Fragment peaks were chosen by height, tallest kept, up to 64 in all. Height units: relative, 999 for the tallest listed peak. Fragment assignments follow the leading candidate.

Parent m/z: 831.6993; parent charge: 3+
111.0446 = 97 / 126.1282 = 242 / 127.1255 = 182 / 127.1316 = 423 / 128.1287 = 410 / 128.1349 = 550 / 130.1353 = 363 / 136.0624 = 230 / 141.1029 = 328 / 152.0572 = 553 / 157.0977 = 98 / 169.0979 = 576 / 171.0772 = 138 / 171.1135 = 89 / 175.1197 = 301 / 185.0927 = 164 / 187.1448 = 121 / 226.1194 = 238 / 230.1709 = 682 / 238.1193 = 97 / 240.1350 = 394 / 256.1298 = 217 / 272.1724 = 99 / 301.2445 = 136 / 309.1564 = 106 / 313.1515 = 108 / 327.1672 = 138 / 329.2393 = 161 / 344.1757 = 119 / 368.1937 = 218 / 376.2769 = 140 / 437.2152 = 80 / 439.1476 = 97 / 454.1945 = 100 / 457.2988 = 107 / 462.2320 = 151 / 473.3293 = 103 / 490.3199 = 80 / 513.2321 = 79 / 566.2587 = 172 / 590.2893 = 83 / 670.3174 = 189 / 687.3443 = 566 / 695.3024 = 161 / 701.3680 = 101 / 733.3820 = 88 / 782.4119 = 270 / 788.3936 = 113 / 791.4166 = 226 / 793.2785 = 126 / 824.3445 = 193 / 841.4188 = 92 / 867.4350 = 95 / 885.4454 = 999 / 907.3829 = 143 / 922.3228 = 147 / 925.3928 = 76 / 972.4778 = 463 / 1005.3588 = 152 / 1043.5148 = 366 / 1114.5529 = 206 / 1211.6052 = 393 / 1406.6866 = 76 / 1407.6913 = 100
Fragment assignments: 175.1197 y1 +R | 462.2320 y4 +SAE | 590.2893 y5 +Q | 687.3443 y6 +P | 344.1757 y6++ | 788.3936 y7 +T | 885.4454 y8 +P | 972.4778 y9 +S | 1043.5148 y10 +A | 1114.5529 y11 +A | 1211.6052 y12 +P | 169.0979 b2 +PA | 240.1350 b3 +A | 368.1937 b4 +Q | 793.2785 b7 +S(ph)EE | 922.3228 b8 +E | 670.3174 y6-NH3 | 867.4350 y8-H2O | 437.2152 b5-H3PO4 | 566.2587 b6-H3PO4 | 695.3024 b7-H3PO4 | 824.3445 b8-H3PO4 | 925.3928 b9-H3PO4 | 1005.3588 b9-H2O | 141.1029 a2 | 157.0977 int(SP-CO) | 185.0927 int(SP) | 226.1194 int(PQ) | 238.1193 int(SPA-H2O) | 256.1298 int(SPA) | 309.1564 int(TPQ-H2O) | 313.1515 int(PQS) | 327.1672 int(TPQ) | 513.2321 int(PQSAE)
Putative peptide: PAAQS(ph)EEETATSPAASPTPQSAER - near certain
PTMs: phosphorylation on S5; Molecular formula: C98H158N29O45P; Calculated monoisotopic mass: 2492.0704 Da; Precursor error: +2.3 ppm; Explained intensity: 56%; Backbone bonds with an ion: 15 of 23; Source protein: Eukaryotic translation initiation factor 3 subunit B (Eif3b, Q8JZQ9); Position in protein: 64-87; Organism: Mus musculus; Measured neutral mass: 2492.076 Da

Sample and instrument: Source organism: Mus musculus. Recorded for this sample: strain: C57BL/6J; material: pancreatic islets.